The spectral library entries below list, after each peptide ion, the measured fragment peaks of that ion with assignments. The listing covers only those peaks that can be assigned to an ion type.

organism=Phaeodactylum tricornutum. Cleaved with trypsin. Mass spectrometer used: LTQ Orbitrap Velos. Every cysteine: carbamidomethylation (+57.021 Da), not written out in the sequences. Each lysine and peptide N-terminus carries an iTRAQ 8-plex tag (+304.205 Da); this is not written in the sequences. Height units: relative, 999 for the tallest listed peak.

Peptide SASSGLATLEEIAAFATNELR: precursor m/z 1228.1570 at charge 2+
158.093 124 y(1)-NH3
175.119 764 y(1)
215.141 112 internal TL
244.093 152 internal NE
271.178 150 y(2)-NH3
288.203 793 y(2)
305.211 138 cleaved tag
364.248 165 a(1)
372.179 125 internal LEE
392.243 999 b(1)
435.285 267 a(2)
445.270 246 b(2)-H2O
463.279 592 b(2)
514.262 256 y(4)-NH3
522.316 147 a(3)
531.289 203 y(4)
532.299 158 b(3)-H2O
550.314 415 b(3)
609.351 168 a(4)
619.335 161 b(4)-H2O
632.341 187 y(5)
637.341 196 b(4)
676.352 215 b(5)-H2O
694.367 607 b(5)
703.374 276 y(6)
779.455 387 a(6)
807.448 526 b(6)
833.408 104 y(7)-NH3
850.436 194 y(7)
878.487 461 b(7)
921.475 303 y(8)
961.525 203 b(8)-H2O
979.533 243 b(8)
992.519 425 y(9)
1092.602 104 b(9)
1105.605 487 y(10)
1221.654 141 b(10)
1234.644 433 y(11)
1350.705 248 b(11)
1363.687 330 y(12)
1476.772 296 y(13)
1577.829 372 y(14)
1648.865 301 y(15)
1818.949 132 y(17)
1905.982 205 y(18)
1907.029 130 b(17)-H2O
1992.993 109 y(19)
Certainty: 99%

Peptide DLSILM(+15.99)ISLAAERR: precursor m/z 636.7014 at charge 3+
166.114 132 y(2)^2
175.119 167 y(1)
256.166 32 internal LAA
305.210 67 cleaved tag
331.220 46 y(2)
358.216 42 y(6)^2
420.236 74 b(1)
602.340 59 y(5)
615.367 999 precursor-CH4SO^3
620.355 87 b(3)
715.423 38 y(6)
733.437 115 b(4)
785.424 44 y(7)-NH3
802.450 95 y(7)
846.518 70 b(5)
Certainty: 99%

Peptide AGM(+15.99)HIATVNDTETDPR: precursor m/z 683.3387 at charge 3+
110.071 134 H immonium
175.119 58 y(1)
255.145 34 y(2)-NH3
272.171 999 y(2)
305.209 25 cleaved tag
359.185 286 b(4)^2
376.245 31 b(1)
415.727 129 b(5)^2
433.266 39 b(2)
451.245 90 b(6)^2
488.243 13 y(4)
492.763 140 b(7)-H2O^2
501.767 54 b(7)^2
516.306 51 b(3)-CH4SO
542.297 18 b(8)-H2O^2
580.303 122 b(3)
653.362 51 b(4)-CH4SO
665.840 27 b(10)^2
689.365 26 a(4)
716.362 20 b(11)^2
717.362 136 b(4)
718.341 51 y(6)
830.439 26 b(5)
833.352 20 y(7)
888.915 18 b(14)^2
901.482 16 b(6)
947.404 96 y(8)
1046.474 39 y(9)
1101.611 12 b(8)
1147.520 85 y(10)
1200.536 15 y(11)-H2O
1218.556 159 y(11)
1331.648 17 y(12)
Certainty: 99%

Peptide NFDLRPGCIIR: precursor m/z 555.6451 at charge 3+
112.087 16 R-NH3 immonium
158.093 15 y(1)-NH3
175.119 142 y(1)
270.192 33 y(2)-H2O
271.177 16 y(2)-NH3
315.113 10 internal PGC
358.200 68 y(6)^2
419.253 80 b(1)
427.741 14 y(7)-NH3^2
436.250 18 y(7)^2
475.770 46 b(5)^2
492.792 999 y(8)^2
538.325 18 a(2)
549.969 27 precursor-NH3^3
566.320 34 b(2)
618.338 17 y(5)
632.822 62 b(8)^2
664.322 20 b(3)-NH3
681.348 512 b(3)
689.364 53 b(9)^2
698.368 18 y(6)-NH3
715.391 262 y(6)
745.902 22 b(10)^2
794.439 11 b(4)
854.471 16 y(7)-NH3
933.510 12 b(5)-NH3
967.545 12 y(8)-NH3
Certainty: 99%